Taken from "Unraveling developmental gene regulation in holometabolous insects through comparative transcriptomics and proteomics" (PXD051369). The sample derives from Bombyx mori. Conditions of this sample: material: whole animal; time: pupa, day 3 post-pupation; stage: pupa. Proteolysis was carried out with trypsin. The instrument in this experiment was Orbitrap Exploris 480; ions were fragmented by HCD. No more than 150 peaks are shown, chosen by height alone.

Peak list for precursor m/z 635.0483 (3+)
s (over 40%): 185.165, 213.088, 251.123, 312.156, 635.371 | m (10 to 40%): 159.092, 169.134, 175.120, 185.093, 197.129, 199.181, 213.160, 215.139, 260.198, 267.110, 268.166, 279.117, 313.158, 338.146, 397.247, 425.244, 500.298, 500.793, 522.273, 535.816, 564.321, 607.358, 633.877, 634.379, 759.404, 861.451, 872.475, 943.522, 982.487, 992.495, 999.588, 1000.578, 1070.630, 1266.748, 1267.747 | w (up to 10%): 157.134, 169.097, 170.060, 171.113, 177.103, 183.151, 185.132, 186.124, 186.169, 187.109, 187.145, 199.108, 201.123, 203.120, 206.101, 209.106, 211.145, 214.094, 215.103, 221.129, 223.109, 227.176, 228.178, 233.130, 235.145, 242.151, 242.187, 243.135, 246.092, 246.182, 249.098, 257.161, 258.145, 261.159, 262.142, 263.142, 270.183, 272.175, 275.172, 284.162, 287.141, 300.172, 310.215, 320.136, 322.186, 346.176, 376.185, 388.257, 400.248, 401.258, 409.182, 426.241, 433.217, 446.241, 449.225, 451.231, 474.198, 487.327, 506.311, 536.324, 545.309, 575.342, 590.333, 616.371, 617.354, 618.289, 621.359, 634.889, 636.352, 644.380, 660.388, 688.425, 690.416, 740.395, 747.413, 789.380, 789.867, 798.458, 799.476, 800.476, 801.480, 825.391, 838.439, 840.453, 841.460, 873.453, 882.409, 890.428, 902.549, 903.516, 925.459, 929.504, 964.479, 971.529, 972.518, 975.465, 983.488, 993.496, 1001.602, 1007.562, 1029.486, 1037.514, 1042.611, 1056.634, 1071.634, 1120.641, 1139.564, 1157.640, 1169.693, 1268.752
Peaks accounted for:
- 312.156: int. VPD
- 185.165: a2
- 1266.748: y11
- 999.588: y8
- 1267.747: y11 13C
- 213.160: b2
- 260.198: y2
- 425.244: b4
- 268.166: int. PVA
- 1070.630: y9
- 500.298: y8 2+
- 313.158: int. VPD 13C
- 397.247: a4
- 535.816: y9 2+
- 644.380: b12 2+
- 300.172: y5-NH3 2+
- 616.371: y5
- 1071.634: y9 13C
- 1268.752: y11 13C2
- 310.215: b3
- 242.187: y2-H2O
- 186.169: a2 13C
- 1001.602: b10
- 740.395: int. PTK[+57.0215]NIE
- 621.359: int. PDVIPV
- 690.416: y12 2+
- 1169.693: y10
Peptide: IVPDVIPVAPTK[+57.0215]NIELK
Reliability: moderate